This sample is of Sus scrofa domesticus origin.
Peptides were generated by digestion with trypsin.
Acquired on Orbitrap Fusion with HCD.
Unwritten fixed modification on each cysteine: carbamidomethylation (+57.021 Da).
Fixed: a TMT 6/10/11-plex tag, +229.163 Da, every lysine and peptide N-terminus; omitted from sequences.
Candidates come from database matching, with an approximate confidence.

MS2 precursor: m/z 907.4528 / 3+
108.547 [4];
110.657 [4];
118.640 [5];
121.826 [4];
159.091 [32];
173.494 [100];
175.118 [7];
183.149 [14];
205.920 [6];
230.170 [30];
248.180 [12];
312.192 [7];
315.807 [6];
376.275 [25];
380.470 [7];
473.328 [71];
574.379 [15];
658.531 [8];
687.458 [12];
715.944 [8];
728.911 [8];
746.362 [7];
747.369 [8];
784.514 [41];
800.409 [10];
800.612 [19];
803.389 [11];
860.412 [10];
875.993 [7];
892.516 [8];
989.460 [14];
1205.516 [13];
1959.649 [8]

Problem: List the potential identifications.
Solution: CENLGGESEWSEISEPITPK - 0.99

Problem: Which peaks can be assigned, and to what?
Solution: 159.091 immonium W, 230.170 whole tag, 312.192 int(PIT), 376.275 y1, 473.328 y2, 574.379 y3, 687.458 y4, 746.362 b4, 784.514 y5, 803.389 b5, 860.412 b6, 989.460 b7, 1205.516 b9

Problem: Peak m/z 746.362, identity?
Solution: Peak m/z 746.362 -> b4: the first 4 residues (CENL), charge 1+.

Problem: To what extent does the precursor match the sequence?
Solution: The calculated value is m/z 907.4545, and the resulting error is -1.9 ppm.